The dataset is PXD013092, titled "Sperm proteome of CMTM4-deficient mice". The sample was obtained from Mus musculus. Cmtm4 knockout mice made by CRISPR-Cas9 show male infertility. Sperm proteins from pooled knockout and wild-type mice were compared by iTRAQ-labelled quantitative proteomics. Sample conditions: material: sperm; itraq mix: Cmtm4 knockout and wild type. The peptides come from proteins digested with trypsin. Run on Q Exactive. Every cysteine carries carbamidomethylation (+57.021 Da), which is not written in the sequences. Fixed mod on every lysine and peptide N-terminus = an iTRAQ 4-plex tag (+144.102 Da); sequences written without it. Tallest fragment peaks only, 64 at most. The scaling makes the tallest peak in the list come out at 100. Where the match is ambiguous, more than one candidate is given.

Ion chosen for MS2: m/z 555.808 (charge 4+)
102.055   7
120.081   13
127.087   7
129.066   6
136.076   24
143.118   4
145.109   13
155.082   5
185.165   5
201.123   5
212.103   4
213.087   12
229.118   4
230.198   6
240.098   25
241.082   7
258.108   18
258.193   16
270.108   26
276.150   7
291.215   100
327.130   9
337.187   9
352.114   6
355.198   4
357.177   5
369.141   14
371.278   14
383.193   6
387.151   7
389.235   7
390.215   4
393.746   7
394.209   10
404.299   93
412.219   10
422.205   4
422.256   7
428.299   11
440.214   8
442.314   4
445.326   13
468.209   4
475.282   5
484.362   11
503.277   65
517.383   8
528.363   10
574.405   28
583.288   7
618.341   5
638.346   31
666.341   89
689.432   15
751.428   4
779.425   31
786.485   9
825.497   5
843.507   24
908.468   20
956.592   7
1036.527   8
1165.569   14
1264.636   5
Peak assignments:
291.215  y(1) +K
404.299  y(2) +I
517.383  y(3) +L
574.405  y(4) +G
689.432  y(5) +D
786.485  y(6) +P
393.746  y(6)++
843.507  y(7) +G
422.256  y(7)++
956.592  y(8) +I
276.150  b(1) +M
389.235  b(2) +L
503.277  b(3) +N
666.341  b(4) +Y
779.425  b(5) +I
908.468  b(6) +E
1036.527  b(7) +Q
1165.569  b(8) +E
1264.636  b(9) +V
825.497  y(7)-H2O
475.282  a(3)
638.346  a(4)
751.428  a(5)
127.087  GP-CO internal
155.082  GP internal
201.123  EV-CO internal
213.087  PD internal
229.118  EV internal
240.098  EQ-H2O internal
258.108  EQ internal
270.108  GPD internal
327.130  GPDG internal
357.177  QEV internal
369.141  EQE-H2O internal
383.193  IGPD internal
387.151  EQE internal
102.055  Imm-E
136.076  Imm-Y
145.109  cleaved tag
Best hit: MLNYIEQEVIGPDGLIK
Certainty: 0.99
Not ruled out: none close
Mods: only the fixed ones | Theoretical neutral mass: 2219.2115 Da | Matched intensity: 80% | Bond coverage: 16 of 16 | Protein's organism: Mus musculus | Neutral mass: 2219.203 Da | Order not shown by the fragments: none